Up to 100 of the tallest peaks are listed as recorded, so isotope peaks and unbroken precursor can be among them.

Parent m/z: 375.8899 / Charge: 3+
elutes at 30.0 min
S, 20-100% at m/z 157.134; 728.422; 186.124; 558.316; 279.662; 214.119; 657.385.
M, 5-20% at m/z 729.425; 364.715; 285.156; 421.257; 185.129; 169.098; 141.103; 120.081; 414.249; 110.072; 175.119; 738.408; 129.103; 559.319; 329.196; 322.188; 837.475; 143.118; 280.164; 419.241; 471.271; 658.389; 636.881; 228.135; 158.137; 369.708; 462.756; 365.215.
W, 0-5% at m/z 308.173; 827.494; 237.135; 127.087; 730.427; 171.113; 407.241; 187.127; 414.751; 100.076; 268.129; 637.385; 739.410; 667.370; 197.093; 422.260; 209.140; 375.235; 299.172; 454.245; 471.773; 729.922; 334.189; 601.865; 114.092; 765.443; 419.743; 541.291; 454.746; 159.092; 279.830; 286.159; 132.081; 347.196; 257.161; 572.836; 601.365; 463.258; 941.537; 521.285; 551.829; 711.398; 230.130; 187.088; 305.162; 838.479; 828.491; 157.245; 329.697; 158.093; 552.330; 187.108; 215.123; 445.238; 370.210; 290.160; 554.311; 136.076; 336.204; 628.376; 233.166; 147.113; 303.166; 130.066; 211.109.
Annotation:
175.119,y1+ +R
322.188,y2+ +F
421.257,y3+ +V
558.316,y4+ +H
279.662,y4++
657.385,y5+ +V
329.196,y5++
728.422,y6+ +A
364.715,y6++
827.494,y7+ +V
414.249,y7++
941.537,y8+ +N
471.271,y8++
185.129,b2+ +AI
299.172,b3+ +N
158.093,y1-NH3+
305.162,y2-NH3+
541.291,y4-NH3+
711.398,y6-NH3+
462.756,y8-NH3++
157.134,a2+
143.118,internal-VA-CO
171.113,internal-VA
186.124,internal-NV-CO
209.140,internal-VH-CO
214.119,internal-NV
228.135,internal-IN
237.135,internal-VH
285.156,internal-NVA
308.173,internal-AVH
336.204,internal-VHV
407.241,internal-VAVH
110.072,imm H
120.081,imm F
158.137,a2+ iso1
187.127,internal-NV-CO iso1
215.123,internal-NV iso1
280.164,y4++ iso1
286.159,internal-NVA iso1
329.697,y5++ iso1
365.215,y6++ iso1
414.751,y7++ iso1
422.260,y3+ iso1
463.258,y8-NH3++ iso1
471.773,y8++ iso1
559.319,y4+ iso1
658.389,y5+ iso1
729.425,y6+ iso1
730.427,y6+ iso2
828.491,y7+ iso1
Candidates:
#1 AINVAVHVFR, 99%
Molecular formula: C52H84N16O12
Calculated mass: 1124.6455 Da
Mass error: +2.1 ppm
Explained intensity: 82%
Cleavages seen: 8 of 9
Protein match: Transthyretin (TTR, P02766)
Precursor neutral mass: 1124.648 Da

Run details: The biological source of the sample is Homo sapiens. Experimental condition: material: blood plasma; clinical group: obesity; extract: undepleted plasma digest. The technique used to fragment the peptides was HCD.